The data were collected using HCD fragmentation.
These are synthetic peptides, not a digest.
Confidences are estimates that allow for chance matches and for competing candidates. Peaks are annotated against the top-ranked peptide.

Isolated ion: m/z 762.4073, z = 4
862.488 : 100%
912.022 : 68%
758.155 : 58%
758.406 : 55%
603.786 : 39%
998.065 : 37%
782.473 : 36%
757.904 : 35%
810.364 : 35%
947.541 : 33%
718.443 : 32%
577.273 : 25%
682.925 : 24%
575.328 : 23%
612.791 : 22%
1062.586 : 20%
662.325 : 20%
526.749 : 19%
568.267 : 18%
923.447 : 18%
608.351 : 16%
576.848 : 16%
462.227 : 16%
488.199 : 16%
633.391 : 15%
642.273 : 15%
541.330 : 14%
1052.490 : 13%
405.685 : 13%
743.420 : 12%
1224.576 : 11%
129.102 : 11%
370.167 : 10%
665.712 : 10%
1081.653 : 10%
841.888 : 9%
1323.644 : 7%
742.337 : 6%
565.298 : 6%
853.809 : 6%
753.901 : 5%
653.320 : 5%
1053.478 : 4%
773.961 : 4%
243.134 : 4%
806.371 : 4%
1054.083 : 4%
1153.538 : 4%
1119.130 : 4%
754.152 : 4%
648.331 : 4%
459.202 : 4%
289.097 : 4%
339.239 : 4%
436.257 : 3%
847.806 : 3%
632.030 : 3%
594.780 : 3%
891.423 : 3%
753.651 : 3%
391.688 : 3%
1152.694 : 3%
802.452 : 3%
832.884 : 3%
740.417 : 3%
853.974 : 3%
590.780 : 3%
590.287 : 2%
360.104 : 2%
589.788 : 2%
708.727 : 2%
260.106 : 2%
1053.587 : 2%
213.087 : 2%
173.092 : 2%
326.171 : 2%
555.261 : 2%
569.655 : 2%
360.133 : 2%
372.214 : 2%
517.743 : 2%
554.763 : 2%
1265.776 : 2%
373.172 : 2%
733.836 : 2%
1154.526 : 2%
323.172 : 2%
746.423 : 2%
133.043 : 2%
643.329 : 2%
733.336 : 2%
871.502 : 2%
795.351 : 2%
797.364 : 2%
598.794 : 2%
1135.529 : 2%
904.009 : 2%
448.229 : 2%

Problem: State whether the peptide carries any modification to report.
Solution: Yes, this peptide has carbamidomethylation on C14.

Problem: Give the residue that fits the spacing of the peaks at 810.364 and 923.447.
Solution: gap=113.083; residue=leucine or isoleucine (L/I); residue mass=113.084

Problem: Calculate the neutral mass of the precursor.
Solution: 3045.600 Da. Working: subtract the proton mass 1.00728 from the m/z, then multiply by 4.

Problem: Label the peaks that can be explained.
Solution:
* 575.328 = y4
* 743.420 = y6
* 372.214 = y6²⁺
* 436.257 = y7²⁺
* 1081.653 = y9
* 541.330 = y9²⁺
* 1152.694 = y10
* 576.848 = y10²⁺
* 1265.776 = y11
* 633.391 = y11²⁺
* 682.925 = y12²⁺
* 718.443 = y13²⁺
* 782.473 = y14²⁺
* 862.488 = y15²⁺
* 912.022 = y16²⁺
* 608.351 = y16³⁺
* 947.541 = y17²⁺
* 632.030 = y17³⁺
* 998.065 = y18²⁺
* 665.712 = y18³⁺
* 1062.586 = y19²⁺
* 708.727 = y19³⁺
* 1119.130 = y20²⁺
* 746.423 = y20³⁺
* 802.452 = y22³⁺
* 853.809 = y24³⁺
* 373.172 = b3
* 488.199 = b4
* 642.273 = b6
* 370.167 = b7²⁺
* 810.364 = b8
* 405.685 = b8²⁺
* 923.447 = b9
* 462.227 = b9²⁺
* 1052.490 = b10
* 526.749 = b10²⁺
* 1153.538 = b11
* 577.273 = b11²⁺
* 1224.576 = b12
* 612.791 = b12²⁺
* 1323.644 = b13
* 662.325 = b13²⁺
* 742.337 = b14²⁺
* 806.371 = b15²⁺
* 841.888 = b16²⁺
* 891.423 = b17²⁺
* 773.961 = y14-NH3²⁺
* 853.974 = y15-NH3²⁺
* 1053.587 = y19-H2O²⁺
* 517.743 = b10-H2O²⁺
* 1135.529 = b11-H2O
* 568.267 = b11-H2O²⁺
* 603.786 = b12-H2O²⁺
* 653.320 = b13-H2O²⁺
* 733.336 = b14-H2O²⁺
* 797.364 = b15-H2O²⁺
* 832.884 = b16-H2O²⁺
* 757.904 = p-H2O⁴⁺
* 758.155 = p-NH3⁴⁺
* 173.092 = int TA
* 213.087 = int DP
* 243.134 = int LE
* 260.106 = int VC(+57.02)
* 289.097 = int C(+57.02)Q
* 323.172 = int PGPA
* 339.239 = int PLK
* 360.104 = int DED
* 360.133 = int C(+57.02)QA
* 459.202 = int AVC(+57.02)Q
* 565.298 = int PGPALE
* 133.043 = C(cam) immonium
* 733.836 = b14-H2O²⁺ isotope
* 758.406 = p-NH3⁴⁺ isotope
* 1054.083 = y19-H2O²⁺ isotope

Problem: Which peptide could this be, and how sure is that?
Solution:
- KDEDPGPALETAVC(+57.02)QAVLAPLKPALWTR (0.99)

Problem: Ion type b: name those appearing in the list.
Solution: b3, b4, b6, b7, b8, b9, b10, b11, b12, b13, b14, b15, b16 and b17.

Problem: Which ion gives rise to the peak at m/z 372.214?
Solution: The annotation at m/z 372.214 is y6²⁺, which stands for the last 6 residues (PALWTR), charge 2+.